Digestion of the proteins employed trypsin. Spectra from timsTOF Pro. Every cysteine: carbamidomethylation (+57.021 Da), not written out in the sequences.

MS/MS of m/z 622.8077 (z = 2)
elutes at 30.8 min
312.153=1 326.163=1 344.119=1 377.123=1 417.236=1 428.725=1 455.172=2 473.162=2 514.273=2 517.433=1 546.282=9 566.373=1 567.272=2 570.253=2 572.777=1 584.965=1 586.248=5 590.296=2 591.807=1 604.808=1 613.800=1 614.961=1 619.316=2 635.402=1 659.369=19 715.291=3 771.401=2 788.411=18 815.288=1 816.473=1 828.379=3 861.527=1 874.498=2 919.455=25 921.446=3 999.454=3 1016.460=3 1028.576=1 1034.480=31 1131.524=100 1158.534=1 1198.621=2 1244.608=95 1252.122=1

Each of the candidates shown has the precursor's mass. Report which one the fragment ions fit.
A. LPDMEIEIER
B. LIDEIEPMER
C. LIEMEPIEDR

LPDMEIEIER, choice A.

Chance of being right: 99%
Explained peaks: y4 at 546.282, y5 at 659.369, y6 at 788.411, y7 at 919.455, y8 at 1034.480, y9 at 1131.524, b5 at 586.248, b7 at 828.379, y6-NH3 at 771.401, y8-H2O at 1016.460, p-H2O++ at 613.800, p at 1244.608, int. PDMEIE at 715.291